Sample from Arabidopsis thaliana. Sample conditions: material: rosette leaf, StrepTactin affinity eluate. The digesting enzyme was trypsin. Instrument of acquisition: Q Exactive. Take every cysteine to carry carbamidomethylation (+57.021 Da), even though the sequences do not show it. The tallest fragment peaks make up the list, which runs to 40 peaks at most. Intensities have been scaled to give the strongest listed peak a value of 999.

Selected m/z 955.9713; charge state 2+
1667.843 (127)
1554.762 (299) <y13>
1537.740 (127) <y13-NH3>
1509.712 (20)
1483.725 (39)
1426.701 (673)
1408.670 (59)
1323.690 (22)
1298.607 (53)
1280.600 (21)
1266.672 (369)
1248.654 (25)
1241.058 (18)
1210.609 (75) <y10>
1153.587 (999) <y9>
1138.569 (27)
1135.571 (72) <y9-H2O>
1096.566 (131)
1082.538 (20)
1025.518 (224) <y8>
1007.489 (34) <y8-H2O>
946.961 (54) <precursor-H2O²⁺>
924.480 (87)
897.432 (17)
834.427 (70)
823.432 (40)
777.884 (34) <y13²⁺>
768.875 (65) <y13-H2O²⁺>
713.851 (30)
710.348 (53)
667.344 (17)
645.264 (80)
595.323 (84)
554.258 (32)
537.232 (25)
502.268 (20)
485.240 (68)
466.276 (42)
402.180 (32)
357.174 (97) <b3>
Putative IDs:
- NIESKEGQGEEYIKMR [0.85]
PTMs: none
Precursor error: +4.0 ppm
Bonds covered: 4 of 15
Species: Arabidopsis thaliana